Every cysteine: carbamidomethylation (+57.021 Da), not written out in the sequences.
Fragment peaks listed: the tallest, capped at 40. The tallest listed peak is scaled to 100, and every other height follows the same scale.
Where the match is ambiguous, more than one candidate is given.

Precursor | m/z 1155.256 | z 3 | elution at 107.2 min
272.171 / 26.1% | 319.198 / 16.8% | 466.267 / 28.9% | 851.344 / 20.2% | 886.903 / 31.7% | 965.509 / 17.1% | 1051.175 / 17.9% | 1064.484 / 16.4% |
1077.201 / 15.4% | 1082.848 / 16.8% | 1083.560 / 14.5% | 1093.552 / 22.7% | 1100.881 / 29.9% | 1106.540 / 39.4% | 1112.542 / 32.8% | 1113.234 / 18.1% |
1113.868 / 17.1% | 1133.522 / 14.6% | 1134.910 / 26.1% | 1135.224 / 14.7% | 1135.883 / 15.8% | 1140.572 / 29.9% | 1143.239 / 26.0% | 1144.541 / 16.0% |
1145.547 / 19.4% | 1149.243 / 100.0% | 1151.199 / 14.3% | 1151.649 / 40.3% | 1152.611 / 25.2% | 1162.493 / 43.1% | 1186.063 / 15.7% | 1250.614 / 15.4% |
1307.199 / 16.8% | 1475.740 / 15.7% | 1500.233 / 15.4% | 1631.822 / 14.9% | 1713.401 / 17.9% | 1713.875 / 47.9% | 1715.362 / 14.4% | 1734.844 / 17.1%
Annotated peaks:
319.198  y3
466.267  y4
1151.649  y20^2
1307.199  y23^2
1475.740  y26^2
851.344  b8
1162.493  b11
886.903  b16^2
1186.063  b21^2
1631.822  y29-17^2
1112.542  b20-18^2
1149.243  p-18^3
ID: AIEEAGIEPVDRPEIDVEKIEKGESLIFTAK with a calcium ion in place of two protons (+37.947 Da) (unlocalised) [toss-up]
Observed mass: 3462.746 Da

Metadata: Sample source (organism): Bacillus atrophaeus ATCC 9372. Experimental condition: strain: ATCC 9372; material: spores; extract: SDS-PAGE single band, trypsin digest. The proteins underwent trypsin digestion. Spectrometer: Q Exactive HF.